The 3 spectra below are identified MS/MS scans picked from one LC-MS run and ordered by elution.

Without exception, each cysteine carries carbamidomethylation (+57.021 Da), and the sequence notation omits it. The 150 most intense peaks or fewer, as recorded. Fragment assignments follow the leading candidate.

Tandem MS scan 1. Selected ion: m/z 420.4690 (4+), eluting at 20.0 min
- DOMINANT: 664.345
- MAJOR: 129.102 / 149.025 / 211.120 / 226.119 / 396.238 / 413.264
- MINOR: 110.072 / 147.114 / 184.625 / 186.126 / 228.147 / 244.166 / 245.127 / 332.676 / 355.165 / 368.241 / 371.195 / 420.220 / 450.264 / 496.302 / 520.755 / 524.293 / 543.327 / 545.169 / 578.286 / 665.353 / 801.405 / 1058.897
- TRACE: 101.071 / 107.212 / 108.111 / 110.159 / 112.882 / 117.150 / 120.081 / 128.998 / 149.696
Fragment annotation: {"664.345": "y6", "332.676": "y6^2", "801.405": "y7 +H", "578.286": "y10^2 +PQE", "228.147": "b2 +AR", "396.238": "b4 +PA", "524.293": "b5 +Q", "245.127": "y2-NH3", "520.755": "y9-H2O^2", "211.120": "b2-NH3", "368.241": "a4", "496.302": "a5", "226.119": "internal QP", "355.165": "internal PQE", "101.071": "immonium Q", "110.072": "immonium H", "120.081": "immonium F", "665.353": "y6+i"}
Matches:
1) ARPAQPQEHPFASSR [90%]
Mass error: +7.9 ppm

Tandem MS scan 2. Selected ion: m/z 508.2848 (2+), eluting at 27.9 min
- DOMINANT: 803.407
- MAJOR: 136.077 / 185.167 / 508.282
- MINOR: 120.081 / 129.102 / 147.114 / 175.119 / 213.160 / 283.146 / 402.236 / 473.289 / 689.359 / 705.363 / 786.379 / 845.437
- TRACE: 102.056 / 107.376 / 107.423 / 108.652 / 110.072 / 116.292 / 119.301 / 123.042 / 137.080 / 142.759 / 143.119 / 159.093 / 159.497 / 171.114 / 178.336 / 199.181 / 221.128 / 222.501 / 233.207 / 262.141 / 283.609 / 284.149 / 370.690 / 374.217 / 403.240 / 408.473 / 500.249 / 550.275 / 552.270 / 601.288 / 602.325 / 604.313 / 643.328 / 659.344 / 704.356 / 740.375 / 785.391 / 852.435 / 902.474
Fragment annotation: {"175.119": "y1 +R", "473.289": "y4 +GQL", "602.325": "y5 +Q[+0.9840]", "689.359": "y6 +S", "803.407": "y7 +N", "902.474": "y8 +V", "213.160": "b2 +LV", "785.391": "y7-H2O", "786.379": "y7-NH3", "185.167": "a2", "508.282": "precursor^2"}
Matches:
1) LVNSQ[+0.9840]GQLR [98%]
Mass error: +9.1 ppm

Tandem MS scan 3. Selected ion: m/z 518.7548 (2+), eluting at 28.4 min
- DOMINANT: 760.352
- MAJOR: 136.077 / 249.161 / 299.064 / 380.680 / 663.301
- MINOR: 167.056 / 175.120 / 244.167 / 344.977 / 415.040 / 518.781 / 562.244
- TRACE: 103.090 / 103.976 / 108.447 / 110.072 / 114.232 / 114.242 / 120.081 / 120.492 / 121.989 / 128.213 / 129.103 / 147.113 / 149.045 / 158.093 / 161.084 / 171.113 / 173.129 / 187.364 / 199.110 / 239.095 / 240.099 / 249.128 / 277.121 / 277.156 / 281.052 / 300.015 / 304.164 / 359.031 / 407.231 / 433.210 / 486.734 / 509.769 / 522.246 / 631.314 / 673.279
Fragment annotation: {"175.120": "y1 +R", "304.164": "y2 +E", "433.210": "y3 +E", "562.244": "y4 +E", "663.301": "y5 +T", "760.352": "y6 +P", "380.680": "y6^2", "277.156": "b2 +YI", "158.093": "y1-NH3", "249.161": "a2", "171.113": "internal PT-CO", "199.110": "internal PT", "136.077": "immonium Y"}
Matches:
1) YIPTEEER [99%]
Mass error: +7.5 ppm

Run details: The sample derives from Homo sapiens. The sample: strain: RKO; material: cell lysate; health: colorectal cancer; treatment: glyceraldehyde 3-phosphate. Proteins were digested with trypsin. Measured on Orbitrap Fusion Lumos (HCD).